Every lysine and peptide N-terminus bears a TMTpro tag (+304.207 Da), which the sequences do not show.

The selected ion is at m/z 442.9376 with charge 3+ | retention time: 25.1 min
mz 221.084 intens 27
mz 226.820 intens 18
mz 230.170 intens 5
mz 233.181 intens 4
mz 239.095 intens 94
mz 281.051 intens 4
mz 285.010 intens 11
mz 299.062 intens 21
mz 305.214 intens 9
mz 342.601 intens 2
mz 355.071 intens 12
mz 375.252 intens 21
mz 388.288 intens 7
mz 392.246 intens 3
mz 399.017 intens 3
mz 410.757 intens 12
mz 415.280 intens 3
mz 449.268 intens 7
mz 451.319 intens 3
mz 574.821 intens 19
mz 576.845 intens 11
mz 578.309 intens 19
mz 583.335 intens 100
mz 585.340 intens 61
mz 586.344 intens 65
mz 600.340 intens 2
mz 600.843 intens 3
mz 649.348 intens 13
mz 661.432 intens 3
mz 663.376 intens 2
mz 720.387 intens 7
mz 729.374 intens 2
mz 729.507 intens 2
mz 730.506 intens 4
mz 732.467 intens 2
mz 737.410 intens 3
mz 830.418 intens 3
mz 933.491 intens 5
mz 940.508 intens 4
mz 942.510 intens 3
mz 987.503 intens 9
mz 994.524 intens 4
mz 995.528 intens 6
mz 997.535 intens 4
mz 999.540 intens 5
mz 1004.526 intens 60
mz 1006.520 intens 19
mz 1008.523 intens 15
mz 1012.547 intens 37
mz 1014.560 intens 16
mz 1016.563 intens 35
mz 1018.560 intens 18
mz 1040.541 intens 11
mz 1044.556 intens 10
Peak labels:
375.252: y4++
392.246: b1+ +S
449.268: b2+ +G
578.309: b3+ +E
649.348: b4+ +A
720.387: b5+ +A
576.845: b6++ +K
661.432: y3-NH3+
732.467: y4-NH3+
305.214: cleaved tag
Peptide candidates:
1) SGEAAKR (0.90)
Molecular formula: C44[13C]14H101N13[15N]4O17 | Monoisotopic mass: 1325.7912 Da | Error: -0.2 ppm | Share of listed intensity explained: 11% | Residues the ladder does not order: none

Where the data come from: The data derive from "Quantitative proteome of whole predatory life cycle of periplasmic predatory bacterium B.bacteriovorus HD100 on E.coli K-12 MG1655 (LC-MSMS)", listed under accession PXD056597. In terms of species, the sample is from Bdellovibrio bacteriovorus HD100. Sample details: strain: HD100 and K-12 MG1655; material: cell pellet; genotype: wild type; medium: Ca/HEPES buffer. The digesting enzyme was trypsin. Spectra from Orbitrap Fusion Lumos.